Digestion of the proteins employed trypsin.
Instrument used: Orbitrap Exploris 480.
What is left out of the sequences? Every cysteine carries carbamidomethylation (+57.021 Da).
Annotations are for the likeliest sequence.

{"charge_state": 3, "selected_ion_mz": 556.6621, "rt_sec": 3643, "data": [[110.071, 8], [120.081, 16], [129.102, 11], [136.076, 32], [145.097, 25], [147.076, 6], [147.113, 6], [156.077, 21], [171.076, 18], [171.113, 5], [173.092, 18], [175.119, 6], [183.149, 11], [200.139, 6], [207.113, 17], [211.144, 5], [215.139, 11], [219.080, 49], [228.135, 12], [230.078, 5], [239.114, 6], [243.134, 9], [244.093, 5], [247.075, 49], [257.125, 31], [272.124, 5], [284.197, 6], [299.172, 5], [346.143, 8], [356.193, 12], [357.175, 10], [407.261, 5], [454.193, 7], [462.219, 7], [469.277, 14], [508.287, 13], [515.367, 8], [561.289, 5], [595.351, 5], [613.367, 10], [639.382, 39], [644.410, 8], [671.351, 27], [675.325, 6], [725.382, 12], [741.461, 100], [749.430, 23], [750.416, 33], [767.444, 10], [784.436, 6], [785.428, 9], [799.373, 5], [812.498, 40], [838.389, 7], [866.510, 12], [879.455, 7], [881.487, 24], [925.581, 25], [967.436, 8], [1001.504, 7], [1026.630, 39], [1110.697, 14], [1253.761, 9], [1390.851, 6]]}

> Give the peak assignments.
| m/z | ion |
|---|---|
| 147.11 | y1 |
| 515.37 | y4 |
| 644.41 | y5 |
| 741.46 | y6 |
| 812.50 | y7 |
| 925.58 | y8 |
| 1026.63 | y9 |
| 1253.76 | y11 |
| 173.09 | b2 |
| 129.10 | y1-H2O |
| 725.38 | b7-H2O |
| 145.10 | a2 |
| 357.18 | internal-LEN |

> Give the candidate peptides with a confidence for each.
- TALENITLAPEIVRK, probability 99%

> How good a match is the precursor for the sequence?
By calculation the m/z is 556.6612, which means an error of +1.6 ppm.